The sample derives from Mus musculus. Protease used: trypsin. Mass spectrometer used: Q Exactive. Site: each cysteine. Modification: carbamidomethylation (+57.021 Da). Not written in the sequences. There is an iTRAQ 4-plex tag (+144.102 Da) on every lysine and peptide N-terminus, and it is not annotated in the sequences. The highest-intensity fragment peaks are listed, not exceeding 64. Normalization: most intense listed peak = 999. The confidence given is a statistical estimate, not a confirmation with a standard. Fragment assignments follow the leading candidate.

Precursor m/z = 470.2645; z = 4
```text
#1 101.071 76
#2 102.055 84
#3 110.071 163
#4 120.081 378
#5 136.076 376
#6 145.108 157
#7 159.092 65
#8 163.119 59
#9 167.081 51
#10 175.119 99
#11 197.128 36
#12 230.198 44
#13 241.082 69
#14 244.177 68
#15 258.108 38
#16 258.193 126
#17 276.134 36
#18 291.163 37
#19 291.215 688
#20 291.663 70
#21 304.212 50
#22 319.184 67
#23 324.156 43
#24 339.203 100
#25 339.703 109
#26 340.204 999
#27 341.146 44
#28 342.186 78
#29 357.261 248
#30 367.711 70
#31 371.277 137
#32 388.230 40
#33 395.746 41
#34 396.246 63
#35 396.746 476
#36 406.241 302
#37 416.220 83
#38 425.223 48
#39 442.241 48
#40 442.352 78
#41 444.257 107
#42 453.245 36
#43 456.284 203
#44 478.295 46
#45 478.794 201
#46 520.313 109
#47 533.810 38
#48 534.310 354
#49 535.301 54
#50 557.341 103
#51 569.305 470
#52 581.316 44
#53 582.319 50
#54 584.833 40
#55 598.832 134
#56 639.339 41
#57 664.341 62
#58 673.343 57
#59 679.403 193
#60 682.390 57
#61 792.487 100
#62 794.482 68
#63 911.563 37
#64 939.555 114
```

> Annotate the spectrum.
291.215 is y1, 406.241 is y2, 569.305 is y3, 682.390 is y4, 679.403 is b3, 340.204 is b3^2, 792.487 is b4, 396.746 is b4^2, 939.555 is b5, 534.310 is b6^2, 598.832 is b7^2, 388.230 is y2-18, 911.563 is a5, 258.108 is QE internal, 276.134 is FQ internal, 101.071 is Q immonium, 102.055 is E immonium, 120.081 is F immonium, 136.076 is Y immonium, 145.108 is tag ion

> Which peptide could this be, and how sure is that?
FKDIFQEIYDK 0.99

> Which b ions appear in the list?
b3, b4, b5, b6 and b7.

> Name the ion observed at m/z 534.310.
m/z 534.310 represents b6^2, namely the first 6 residues (FKDIFQ), charge 2+.

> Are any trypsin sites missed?
Number missed: 1, directly after K2.

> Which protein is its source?
Isocitrate dehydrogenase [NADP] cytoplasmic (Idh1, O88844), residues 223 to 233.